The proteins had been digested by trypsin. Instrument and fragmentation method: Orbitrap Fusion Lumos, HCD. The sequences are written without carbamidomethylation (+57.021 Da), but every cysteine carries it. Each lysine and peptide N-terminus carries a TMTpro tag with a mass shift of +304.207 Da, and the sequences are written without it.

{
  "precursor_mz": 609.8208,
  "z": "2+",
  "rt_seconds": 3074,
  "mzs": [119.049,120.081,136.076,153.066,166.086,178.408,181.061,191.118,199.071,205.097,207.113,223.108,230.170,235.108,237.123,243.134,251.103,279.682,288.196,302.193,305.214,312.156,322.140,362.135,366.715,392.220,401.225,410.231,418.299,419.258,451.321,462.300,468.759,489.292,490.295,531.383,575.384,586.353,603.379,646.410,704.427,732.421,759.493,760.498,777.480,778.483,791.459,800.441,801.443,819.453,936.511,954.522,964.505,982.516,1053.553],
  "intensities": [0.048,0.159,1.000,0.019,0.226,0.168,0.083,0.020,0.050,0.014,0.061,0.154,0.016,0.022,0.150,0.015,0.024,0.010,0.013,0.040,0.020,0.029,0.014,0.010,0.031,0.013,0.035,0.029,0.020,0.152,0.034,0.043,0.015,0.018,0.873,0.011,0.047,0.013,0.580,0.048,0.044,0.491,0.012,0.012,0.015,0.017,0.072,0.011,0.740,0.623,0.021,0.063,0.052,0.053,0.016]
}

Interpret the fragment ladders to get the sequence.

Given a precursor m/z of 609.8208 and a charge of 2+, the neutral mass equals 1217.627 Da.

b ladder (N-terminus first), start = proton (1.007):
b1 419.258: +418.251 = N with the terminal +304.21
b2 490.295: +71.037 = A
b3 603.379: +113.084 = L/I
b4 732.421: +129.042 = E
b5 819.453: +87.032 = S
b6 982.516: +163.063 = Y
b7 1053.553: +71.037 = A
MH+ - H2O - last b ion: 147.07 = F

The matching sequence is NALESYAF, which has a calculated mass of 1217.625 Da. Note that the steps do not separate L from I.

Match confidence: firm, 99%
Peak assignments:
y1 +F: 166.086
y2 +A: 237.123
b1 +N: 419.258
b2 +A: 490.295
b3 +L: 603.379
b4 +E: 732.421
b5 +S: 819.453
b6 +Y: 982.516
b7 +A: 1053.553
b3-NH3: 586.353
b5-H2O: 801.443
b6-H2O: 964.505
a2: 462.300
a3: 575.384
a4: 704.427
a5: 791.459
a6: 954.522
internal YA-CO: 207.113
internal SY-CO: 223.108
internal YA: 235.108
internal LE: 243.134
internal SY: 251.103
internal SYA: 322.140
immonium F: 120.081
immonium Y: 136.076
tag ion: 305.214